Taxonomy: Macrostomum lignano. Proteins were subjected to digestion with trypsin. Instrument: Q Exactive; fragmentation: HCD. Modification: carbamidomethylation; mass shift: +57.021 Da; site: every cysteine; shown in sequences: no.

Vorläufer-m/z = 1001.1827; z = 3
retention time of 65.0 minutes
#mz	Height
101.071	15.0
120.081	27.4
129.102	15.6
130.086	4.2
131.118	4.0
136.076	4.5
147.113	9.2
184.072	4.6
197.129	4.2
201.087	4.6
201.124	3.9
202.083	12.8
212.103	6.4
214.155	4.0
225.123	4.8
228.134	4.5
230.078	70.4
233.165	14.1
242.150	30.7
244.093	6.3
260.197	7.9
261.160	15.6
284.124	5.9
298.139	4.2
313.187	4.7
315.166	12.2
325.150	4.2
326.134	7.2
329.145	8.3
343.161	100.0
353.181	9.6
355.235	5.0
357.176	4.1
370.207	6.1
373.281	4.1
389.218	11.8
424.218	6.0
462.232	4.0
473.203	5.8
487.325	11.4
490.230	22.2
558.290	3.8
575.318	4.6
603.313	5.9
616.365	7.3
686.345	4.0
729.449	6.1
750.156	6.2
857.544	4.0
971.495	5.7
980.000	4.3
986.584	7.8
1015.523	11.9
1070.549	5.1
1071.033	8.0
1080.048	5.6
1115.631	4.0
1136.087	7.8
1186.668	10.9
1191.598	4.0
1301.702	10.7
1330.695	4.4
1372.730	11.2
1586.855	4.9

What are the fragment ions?
y1 (147.11), y2 (260.20), y3 (373.28), y4 (487.33), y5 (616.37), y6 (729.45), y7 (857.54), y8 (986.58), y9 (1115.63), y10 (1186.67), y11 (1301.70), y12 (1372.73), y14 (1586.86), y17²⁺ (980.00), y18²⁺ (1015.52), y20²⁺ (1136.09), b2 (230.08), b3 (343.16), b4 (490.23), b5 (603.31), y1-H2O (129.10), y1-NH3 (130.09), y19-H2O²⁺ (1070.55), y19-NH3²⁺ (1071.03), y21-NH3²⁺ (1191.60), b3-H2O (325.15), b3-NH3 (326.13), b4-NH3 (473.20), a2 (202.08), a3 (315.17), a4 (462.23), a5 (575.32), int(AE) (201.09), int(LQ-CO) (214.16), int(NL) (228.13), int(IF-CO) (233.17), int(LQ) (242.15), int(QD) (244.09), int(IF) (261.16), int(LQA) (313.19), int(QAE) (329.15), int(LQL) (355.24), int(IEN) (357.18), int(QLQ) (370.21), int(FLQ) (389.22), immonium Q (101.07), immonium F (120.08)

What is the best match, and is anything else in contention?
NDIFLQLQAEQDTLADAEEKIENLIK
ID confidence: almost certain

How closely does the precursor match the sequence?
-1.0 ppm, based on a calculated m/z of 1001.1837.

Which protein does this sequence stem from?
Myosin heavy chain (BOX15_Mlig030327g1, A0A267EE99), residues 882 to 907 (not unique: other genes encoding it, 4).

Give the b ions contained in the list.
b2, b3, b4 and b5.

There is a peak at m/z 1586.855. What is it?
Ion: y14. m/z: 1586.855. Corresponds to the last 14 residues (TLADAEEKIENLIK), charge 1+.